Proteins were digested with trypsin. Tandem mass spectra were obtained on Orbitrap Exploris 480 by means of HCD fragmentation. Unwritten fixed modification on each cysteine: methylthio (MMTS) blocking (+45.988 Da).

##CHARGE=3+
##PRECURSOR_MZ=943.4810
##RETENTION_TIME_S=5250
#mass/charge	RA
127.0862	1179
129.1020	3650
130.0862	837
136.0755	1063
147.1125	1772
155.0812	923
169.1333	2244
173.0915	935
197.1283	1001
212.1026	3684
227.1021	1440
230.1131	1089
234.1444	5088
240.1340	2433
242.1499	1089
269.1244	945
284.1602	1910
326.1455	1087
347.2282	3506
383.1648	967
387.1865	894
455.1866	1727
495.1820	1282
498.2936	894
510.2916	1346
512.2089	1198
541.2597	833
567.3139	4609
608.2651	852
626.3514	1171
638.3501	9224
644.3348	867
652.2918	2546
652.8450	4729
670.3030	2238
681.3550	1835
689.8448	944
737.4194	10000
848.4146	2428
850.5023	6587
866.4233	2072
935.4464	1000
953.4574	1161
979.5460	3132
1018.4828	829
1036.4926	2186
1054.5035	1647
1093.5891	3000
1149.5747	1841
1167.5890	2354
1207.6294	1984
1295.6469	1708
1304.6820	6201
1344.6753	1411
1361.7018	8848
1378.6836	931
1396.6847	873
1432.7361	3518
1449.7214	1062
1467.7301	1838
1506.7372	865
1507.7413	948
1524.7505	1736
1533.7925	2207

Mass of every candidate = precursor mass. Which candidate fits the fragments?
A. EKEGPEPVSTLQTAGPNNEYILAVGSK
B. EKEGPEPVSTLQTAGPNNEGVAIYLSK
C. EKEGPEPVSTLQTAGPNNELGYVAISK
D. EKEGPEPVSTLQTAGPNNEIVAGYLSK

EKEGPEPVSTLQTAGPNNEIVAGYLSK, candidate D. Compare the matched b and y ions: 23 for A, 26 for B, 25 for C and 29 for D.

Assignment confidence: 99%
Ion assignments: 737.4194 = y7; 638.3501 = y6; 1361.7018 = y13; 850.5023 = y8; 1304.6820 = y12; 234.1444 = y2; 652.8450 = y12^2+; 567.3139 = y5; 212.1026 = int. PN; 129.1020 = y1-H2O; 1432.7361 = y14; 347.2282 = y3; 979.5460 = y9; 1093.5891 = y10; 652.2918 = b6-H2O; 240.1340 = b2-H2O; 848.4146 = b8-H2O; 1167.5890 = b11; 169.1333 = int. PV-CO; 670.3030 = b6; 1533.7925 = y15; 1036.4926 = b10-H2O; 866.4233 = b8; 1207.6294 = y11; 284.1602 = y5^2+; 1149.5747 = b11-H2O; 1467.7301 = b14; 681.3550 = y13^2+; 147.1125 = y1; 1524.7505 = b15; 455.1866 = int. PNNE; 1295.6469 = b12; 1054.5035 = b10; 227.1021 = int. PE; 1344.6753 = y13-NH3; 510.2916 = y4; 127.0862 = int. GP-CO; 626.3514 = int. PVSTLQ; 953.4574 = b9; 230.1131 = int. QT; 242.1499 = int. LQ; 326.1455 = int. PNN; 136.0755 = imm(Y); 1449.7214 = b14-H2O; 197.1283 = int. PV; 935.4464 = b9-H2O; 383.1648 = int. GPNN; 1507.7413 = b15-H2O M+1; 269.1244 = int. GPN; 689.8448 = b13-H2O^2+; 173.0915 = int. TA; 1378.6836 = b13-H2O; 155.0812 = int. GP; 387.1865 = b3; 498.2936 = int. PVSTL; 1396.6847 = b13; 644.3348 = y12-NH3^2+; 1506.7372 = b15-H2O; 130.0862 = y1-NH3; 541.2597 = b5